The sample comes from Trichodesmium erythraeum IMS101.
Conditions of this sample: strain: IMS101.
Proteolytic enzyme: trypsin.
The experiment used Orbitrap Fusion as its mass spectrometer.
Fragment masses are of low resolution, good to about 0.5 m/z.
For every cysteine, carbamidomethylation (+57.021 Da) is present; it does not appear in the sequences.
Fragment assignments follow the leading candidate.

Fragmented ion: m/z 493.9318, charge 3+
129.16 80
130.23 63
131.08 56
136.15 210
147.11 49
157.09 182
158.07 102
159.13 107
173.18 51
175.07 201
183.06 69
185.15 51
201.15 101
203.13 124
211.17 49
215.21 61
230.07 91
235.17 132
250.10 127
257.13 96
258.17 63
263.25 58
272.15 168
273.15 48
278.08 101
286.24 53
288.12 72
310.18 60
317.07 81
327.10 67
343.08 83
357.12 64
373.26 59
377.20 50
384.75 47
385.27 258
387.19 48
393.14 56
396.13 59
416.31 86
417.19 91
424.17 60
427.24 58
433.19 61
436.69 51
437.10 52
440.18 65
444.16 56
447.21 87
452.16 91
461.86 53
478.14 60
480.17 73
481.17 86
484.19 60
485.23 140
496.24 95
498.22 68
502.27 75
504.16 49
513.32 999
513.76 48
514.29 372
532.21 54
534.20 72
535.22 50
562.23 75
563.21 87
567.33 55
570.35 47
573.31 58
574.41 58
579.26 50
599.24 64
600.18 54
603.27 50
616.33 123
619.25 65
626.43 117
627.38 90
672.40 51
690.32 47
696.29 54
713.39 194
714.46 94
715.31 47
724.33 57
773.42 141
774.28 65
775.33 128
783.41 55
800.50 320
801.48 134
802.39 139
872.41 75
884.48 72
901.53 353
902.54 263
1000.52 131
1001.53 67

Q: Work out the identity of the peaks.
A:
mz,ion
147.11,y1 +K
416.31,y3 +IR
513.32,y4 +P
257.13,y4++
626.43,y5 +I
713.39,y6 +S
800.50,y7 +S
901.53,y8 +T
1000.52,y9 +V
203.13,b2 +SD
317.07,b3 +N
480.17,b4 +Y
579.26,b5 +V
562.23,b5-NH3
175.07,a2
452.16,a4
136.15,immonium Y
714.46,y6 13C
801.48,y7 13C
902.54,y8 13C
1001.53,y9 13C

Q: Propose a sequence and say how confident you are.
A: SDNYVTSSIPIRK (confidence 0.99)

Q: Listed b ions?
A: b2, b3, b4 and b5.

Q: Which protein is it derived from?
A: Uncharacterized protein (Tery_2394, Q112G2), residues 329 to 341.

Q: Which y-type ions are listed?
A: y1, y3, y4, y5, y6, y7, y8 and y9.